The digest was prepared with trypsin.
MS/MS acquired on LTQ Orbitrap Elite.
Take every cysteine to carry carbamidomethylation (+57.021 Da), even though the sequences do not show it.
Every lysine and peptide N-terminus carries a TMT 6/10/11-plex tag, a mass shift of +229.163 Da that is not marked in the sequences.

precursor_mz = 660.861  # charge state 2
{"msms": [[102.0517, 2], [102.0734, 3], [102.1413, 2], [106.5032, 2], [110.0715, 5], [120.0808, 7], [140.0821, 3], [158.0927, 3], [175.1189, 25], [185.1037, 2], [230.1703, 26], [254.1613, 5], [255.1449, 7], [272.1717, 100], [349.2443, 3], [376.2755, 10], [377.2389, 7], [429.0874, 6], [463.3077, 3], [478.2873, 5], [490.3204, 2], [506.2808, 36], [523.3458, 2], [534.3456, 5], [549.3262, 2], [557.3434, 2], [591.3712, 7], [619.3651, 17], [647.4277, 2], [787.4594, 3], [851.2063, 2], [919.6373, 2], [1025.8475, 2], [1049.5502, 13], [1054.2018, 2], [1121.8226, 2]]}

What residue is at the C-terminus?
Arginine (R).

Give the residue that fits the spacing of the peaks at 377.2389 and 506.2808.
A difference of 129.0419 is observed; it matches glutamate (E), residue mass 129.0426.

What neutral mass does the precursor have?
1319.707 Da, found by subtracting 1.00728 from the m/z and multiplying the difference by 2.

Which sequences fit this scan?
FELPAFDPR
Estimated confidence: almost certain, 99%

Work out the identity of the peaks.
272.1717 → y2
506.2808 → b2
230.1703 → cleaved tag
175.1189 → y1
619.3651 → b3
1049.5502 → b7
255.1449 → y2-NH3
377.2389 → b1
591.3712 → a3
120.0808 → Imm-F
478.2873 → a2
254.1613 → y2-H2O
158.0927 → y1-NH3
787.4594 → b5
349.2443 → a1

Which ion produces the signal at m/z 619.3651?
mz=619.3651; ion=b3; description=the first 3 residues (FEL), charge 1+

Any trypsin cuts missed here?
No.

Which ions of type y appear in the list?
y1 and y2.